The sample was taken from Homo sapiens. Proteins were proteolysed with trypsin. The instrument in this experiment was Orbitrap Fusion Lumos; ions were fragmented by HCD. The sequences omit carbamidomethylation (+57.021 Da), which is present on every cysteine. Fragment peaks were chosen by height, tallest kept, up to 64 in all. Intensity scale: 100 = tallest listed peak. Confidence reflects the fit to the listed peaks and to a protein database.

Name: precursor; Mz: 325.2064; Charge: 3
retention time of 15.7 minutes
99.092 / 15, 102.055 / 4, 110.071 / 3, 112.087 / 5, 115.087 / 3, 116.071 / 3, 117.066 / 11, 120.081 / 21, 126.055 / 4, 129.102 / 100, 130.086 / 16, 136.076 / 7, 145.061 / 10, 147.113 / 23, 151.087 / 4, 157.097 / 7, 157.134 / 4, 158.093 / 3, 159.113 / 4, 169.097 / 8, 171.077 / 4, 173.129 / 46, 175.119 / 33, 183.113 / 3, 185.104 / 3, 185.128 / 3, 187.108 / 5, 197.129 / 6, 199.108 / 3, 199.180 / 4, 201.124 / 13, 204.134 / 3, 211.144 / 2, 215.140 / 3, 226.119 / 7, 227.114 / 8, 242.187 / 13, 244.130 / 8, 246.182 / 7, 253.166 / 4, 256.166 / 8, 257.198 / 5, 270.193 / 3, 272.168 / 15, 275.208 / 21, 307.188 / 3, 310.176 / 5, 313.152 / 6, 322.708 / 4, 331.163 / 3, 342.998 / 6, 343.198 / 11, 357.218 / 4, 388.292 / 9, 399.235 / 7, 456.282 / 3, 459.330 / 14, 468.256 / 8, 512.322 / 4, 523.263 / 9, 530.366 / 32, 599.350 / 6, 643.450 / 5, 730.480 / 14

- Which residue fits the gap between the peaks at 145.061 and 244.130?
  Taking the difference yields 99.069, in agreement with valine (V), residue mass 99.068.

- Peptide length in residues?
  Peptide length = 10 residues.

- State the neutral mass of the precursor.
  Taking the proton mass 1.00728 off the m/z and then multiplying by 3 gives 972.597 Da.

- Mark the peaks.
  {"117.07": "a2", "129.10": "y1-H2O", "130.09": "y1-NH3", "145.06": "b2", "147.11": "y1", "226.12": "b3-H2O", "244.13": "b3", "256.17": "LAA internal", "257.20": "y2-H2O", "275.21": "y2", "313.15": "b4-H2O", "331.16": "b4", "343.20": "SLAA internal", "388.29": "y3", "459.33": "y4", "530.37": "y5", "643.45": "y6", "730.48": "y7"}

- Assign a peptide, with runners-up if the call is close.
  1. SGVSLAALKK (99%)